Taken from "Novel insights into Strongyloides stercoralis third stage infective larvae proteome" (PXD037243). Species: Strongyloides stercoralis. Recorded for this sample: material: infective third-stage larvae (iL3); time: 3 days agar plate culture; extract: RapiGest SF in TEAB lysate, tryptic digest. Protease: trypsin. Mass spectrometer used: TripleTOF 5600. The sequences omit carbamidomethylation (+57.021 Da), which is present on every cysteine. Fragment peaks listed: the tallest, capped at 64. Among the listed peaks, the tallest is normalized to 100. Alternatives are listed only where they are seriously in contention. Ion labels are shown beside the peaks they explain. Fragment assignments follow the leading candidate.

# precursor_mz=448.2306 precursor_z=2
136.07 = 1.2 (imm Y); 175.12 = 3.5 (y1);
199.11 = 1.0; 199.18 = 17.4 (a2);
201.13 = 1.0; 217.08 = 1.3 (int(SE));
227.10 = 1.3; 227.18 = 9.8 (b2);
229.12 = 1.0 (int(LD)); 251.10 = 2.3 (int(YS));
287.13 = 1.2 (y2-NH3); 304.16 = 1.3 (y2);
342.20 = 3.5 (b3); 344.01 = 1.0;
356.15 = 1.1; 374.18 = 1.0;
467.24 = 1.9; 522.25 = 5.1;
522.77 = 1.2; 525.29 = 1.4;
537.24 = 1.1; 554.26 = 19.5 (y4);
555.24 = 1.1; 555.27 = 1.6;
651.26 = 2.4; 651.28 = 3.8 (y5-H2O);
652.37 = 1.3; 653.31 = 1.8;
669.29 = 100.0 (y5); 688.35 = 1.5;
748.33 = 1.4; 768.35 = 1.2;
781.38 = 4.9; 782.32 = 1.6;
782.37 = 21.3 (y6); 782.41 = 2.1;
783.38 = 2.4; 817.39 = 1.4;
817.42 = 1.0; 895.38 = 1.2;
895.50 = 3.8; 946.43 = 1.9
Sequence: LLDYSER (confidence 95%)
Modified residues: none; Formula: C39H62N10O14; Monoisotopic mass: 894.4447 Da; Share of listed intensity explained: 79%; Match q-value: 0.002